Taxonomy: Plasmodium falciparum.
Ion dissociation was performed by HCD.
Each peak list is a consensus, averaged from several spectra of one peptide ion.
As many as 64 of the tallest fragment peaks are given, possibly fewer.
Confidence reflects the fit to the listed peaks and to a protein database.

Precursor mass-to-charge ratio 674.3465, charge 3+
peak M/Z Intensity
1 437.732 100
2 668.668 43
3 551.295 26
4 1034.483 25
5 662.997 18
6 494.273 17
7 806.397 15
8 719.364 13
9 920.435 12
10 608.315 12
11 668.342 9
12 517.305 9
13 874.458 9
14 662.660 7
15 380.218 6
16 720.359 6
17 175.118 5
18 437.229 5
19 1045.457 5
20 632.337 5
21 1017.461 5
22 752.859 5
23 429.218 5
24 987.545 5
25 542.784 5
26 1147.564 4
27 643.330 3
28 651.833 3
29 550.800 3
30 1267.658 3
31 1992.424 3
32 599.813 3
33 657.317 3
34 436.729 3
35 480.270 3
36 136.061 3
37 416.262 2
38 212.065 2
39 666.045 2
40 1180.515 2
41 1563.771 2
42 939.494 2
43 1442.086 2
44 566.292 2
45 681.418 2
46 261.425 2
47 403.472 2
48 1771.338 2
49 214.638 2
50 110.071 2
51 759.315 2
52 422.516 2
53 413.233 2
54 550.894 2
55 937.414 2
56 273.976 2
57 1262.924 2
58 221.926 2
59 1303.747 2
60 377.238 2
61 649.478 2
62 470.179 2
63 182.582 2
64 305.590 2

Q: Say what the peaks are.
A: 175.12 -> y1, 380.22 -> b4^2, 416.26 -> y3, 429.22 -> b5-NH3^2, 437.73 -> b5^2, 494.27 -> b6^2, 517.31 -> y4, 542.78 -> b7-NH3^2, 551.30 -> b7^2, 608.32 -> b8^2, 632.34 -> y5, 651.83 -> b9^2, 668.34 -> prec-H2O^3, 668.67 -> prec-NH3^3, 719.36 -> y6, 720.36 -> y6+i, 752.86 -> b11^2, 806.40 -> y7, 874.46 -> b5, 920.44 -> y8, 987.55 -> b6, 1017.46 -> y9-NH3, 1034.48 -> y9, 1147.56 -> y10

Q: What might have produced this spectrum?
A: (itraq4)-K(itraq4)NNNDINNSSDTLQR, very high, 99%

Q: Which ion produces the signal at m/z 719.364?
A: m/z 719.364 is due to y6, that is, the last 6 residues (SDTLQR), charge 1+.